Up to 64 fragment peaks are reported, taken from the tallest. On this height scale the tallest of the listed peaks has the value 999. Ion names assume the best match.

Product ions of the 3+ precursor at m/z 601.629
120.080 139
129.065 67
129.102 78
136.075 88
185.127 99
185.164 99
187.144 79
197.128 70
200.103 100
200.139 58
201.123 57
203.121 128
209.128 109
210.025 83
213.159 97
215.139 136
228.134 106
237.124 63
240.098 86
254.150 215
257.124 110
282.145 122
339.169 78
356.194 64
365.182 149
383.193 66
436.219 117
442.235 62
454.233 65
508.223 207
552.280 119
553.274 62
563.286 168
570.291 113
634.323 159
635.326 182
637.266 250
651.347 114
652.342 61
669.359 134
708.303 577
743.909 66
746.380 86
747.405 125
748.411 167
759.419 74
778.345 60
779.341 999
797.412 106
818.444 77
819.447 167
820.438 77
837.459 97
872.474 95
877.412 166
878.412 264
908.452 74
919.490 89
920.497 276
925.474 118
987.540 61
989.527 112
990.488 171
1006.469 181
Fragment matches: imm. Y at 136.075, y(1) at 185.127, int AQ at 200.103, int QV-CO at 200.139, a(2) at 215.139, int QV at 228.134, int QQ at 257.124, int QQV at 356.194, b(4) at 442.235, y(3) at 508.223, b(5)-H2O at 552.280, b(5) at 570.291, y(4) at 637.266, b(6)-H2O at 651.347, b(6) at 669.359, y(5) at 708.303, y(6) at 779.341, b(7) at 797.412, y(7) at 878.412, b(8)-NH3 at 908.452, b(8) at 925.474, y(8) at 1006.469
Peptide call: ELAQQVQQVAAEYC[Carbamidomethyl]R[Label:13C(6)15N(4)]
Conf.: almost certain
Molecular formula: C69[13C]6H121N19[15N]4O26S
Bonds covered: 10 of 14
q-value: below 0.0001
Species: Homo sapiens
Precursor neutral mass: 1801.865 Da
Residues whose order the peaks leave open: E1-Q4, Y13-C14

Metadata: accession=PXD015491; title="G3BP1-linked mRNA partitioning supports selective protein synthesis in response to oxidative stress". The sample was prepared from Homo sapiens. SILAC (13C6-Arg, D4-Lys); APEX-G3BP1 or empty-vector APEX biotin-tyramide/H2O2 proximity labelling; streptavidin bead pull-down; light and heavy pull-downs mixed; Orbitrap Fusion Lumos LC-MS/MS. Sample conditions: strain: PC-3; material: cells; extract: streptavidin pull-down of APEX-biotinylated proteins; silac mix: light empty-vector APEX control and heavy APEX-G3BP1. Enzymatic digestion was performed using trypsin. Spectra from Orbitrap Fusion Lumos, fragmentation method HCD.